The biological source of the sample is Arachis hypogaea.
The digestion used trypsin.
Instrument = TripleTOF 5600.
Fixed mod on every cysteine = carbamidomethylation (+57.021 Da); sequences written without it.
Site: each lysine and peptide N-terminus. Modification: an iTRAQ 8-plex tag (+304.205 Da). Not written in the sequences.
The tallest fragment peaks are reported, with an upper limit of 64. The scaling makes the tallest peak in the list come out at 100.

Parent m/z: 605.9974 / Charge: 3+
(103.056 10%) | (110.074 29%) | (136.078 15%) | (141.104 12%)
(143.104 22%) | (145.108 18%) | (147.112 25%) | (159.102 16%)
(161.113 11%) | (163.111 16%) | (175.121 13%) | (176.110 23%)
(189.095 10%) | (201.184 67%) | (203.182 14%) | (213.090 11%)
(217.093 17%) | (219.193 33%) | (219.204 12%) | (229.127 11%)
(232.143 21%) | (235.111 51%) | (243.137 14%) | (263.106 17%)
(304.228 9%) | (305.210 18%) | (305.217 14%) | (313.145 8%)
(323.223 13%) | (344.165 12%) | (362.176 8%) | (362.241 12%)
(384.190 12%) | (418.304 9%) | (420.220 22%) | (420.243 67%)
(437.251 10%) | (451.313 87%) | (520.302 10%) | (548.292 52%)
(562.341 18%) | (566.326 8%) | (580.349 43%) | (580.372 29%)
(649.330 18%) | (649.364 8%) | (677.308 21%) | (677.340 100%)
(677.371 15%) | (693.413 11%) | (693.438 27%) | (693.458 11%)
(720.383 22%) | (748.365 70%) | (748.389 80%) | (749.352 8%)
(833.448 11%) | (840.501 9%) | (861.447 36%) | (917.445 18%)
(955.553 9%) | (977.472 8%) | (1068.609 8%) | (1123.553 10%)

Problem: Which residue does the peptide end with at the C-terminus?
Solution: K (lysine).

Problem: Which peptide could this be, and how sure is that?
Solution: DQEAIN(deam)FLEK
Probability correct: 0.95

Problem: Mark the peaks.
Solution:
305.210  intact tag
420.243  b_1
451.313  y_1
520.302  a_2
548.292  b_2
562.341  y_2-H2O
580.349  y_2
649.330  a_3
677.340  b_3
693.438  y_3
748.389  b_4
840.501  y_4
861.447  b_5
955.553  y_5
1068.609  y_6
1123.553  b_7